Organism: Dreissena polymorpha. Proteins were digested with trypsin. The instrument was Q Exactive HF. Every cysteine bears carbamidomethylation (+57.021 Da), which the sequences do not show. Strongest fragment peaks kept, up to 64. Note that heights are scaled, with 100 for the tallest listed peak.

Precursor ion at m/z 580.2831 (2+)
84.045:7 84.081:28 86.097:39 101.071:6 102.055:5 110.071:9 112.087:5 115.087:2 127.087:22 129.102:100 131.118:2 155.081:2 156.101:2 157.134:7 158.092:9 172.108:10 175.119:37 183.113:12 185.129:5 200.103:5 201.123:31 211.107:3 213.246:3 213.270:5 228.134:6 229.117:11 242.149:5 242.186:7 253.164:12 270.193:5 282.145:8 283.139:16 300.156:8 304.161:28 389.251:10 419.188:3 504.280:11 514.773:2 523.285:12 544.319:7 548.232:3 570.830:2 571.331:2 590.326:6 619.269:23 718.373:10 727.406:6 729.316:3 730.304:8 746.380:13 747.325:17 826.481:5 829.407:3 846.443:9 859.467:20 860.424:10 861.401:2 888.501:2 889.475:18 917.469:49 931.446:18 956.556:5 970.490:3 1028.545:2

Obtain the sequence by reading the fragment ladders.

The uncharged mass of the precursor at m/z 580.2831 (2+) is 1158.552 Da.

Here is the y series, read from the C-terminus and starting from water plus a proton (19.018):
y1 175.119: +156.101 = R
y2 304.161: +129.042 = E
y3 419.188: +115.027 = D
y4 548.232: +129.044 = E
y5 619.269: +71.037 = A
y6 747.325: +128.056 = Q
y8 931.446: +184.121 = a gap that could be A + L/I
Difference between MH+ and the last y ion: 228.11 = a gap that could be D + L/I, or E + V, or M + P

The b-ion series, read from the N-terminus, with a start of 1.007 (one proton):
b2 229.117: +228.110 = a gap that could be D + L/I, or E + V, or M + P
b3 300.156: +71.039 = A

Joining the ladders at b 300.156 and y 747.325: 113.09 = L/I

Reading, N- to C-terminus: {228.110}ALQAEDER (unresolved stretches are given as masses). Each L may be isoleucine.

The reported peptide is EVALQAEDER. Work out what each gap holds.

228.110 Da is EV, whose residues add up to 228.111.
Calculated mass 1158.552 Da; observed 1158.552 Da.

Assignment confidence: confident, 99%
Peaks accounted for: 84.05 imm. E-H2O | 86.10 imm. L/I | 101.07 imm. Q | 102.06 a1+ | 112.09 imm. R-NH3 | 158.09 y1-NH3+ | 175.12 y1+ | 201.12 a2+ | 211.11 b2-H2O+ | 229.12 b2+ | 282.15 b3-H2O+ | 300.16 b3+ | 304.16 y2+ | 419.19 y3+ | 523.29 b5-H2O+ | 548.23 y4+ | 619.27 y5+ | 729.32 y6-H2O+ | 730.30 y6-NH3+ | 747.33 y6+ | 931.45 y8+